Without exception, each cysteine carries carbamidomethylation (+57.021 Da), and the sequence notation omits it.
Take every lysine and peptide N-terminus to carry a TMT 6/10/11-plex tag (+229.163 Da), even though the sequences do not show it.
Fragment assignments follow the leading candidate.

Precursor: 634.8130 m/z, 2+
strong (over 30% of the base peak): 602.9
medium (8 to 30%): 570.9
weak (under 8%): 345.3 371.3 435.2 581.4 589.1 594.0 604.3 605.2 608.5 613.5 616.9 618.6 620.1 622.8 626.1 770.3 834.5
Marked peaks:
435.2	y3+
834.5	b5+
626.1	prec-H2O++
Hits:
* DQM(ox)VDIM(ox)R: fairly high, 90%
Modified residues: oxidation on M3 and oxidation on M7
Formula: C48[13C]4H90N13[15N]O18S2
Precursor mass error: +0.9 ppm
From protein: Serine-protein kinase ATM (ATM, Q13315)
Protein's organism: Homo sapiens
Precursor neutral mass: 1267.611 Da

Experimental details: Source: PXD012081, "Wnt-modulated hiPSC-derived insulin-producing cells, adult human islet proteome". The sample originates from Homo sapiens. The sample: run type: fraction series; material: hiPSC-derived pancreatic endocrine cells and adult pancreatic islets (mixed in TMT pool); extract: basic pH reversed-phase peptide fraction. Digestion protease: trypsin. Instrument: Orbitrap Fusion; fragmentation: CID. Fragment tolerance: 0.5 m/z.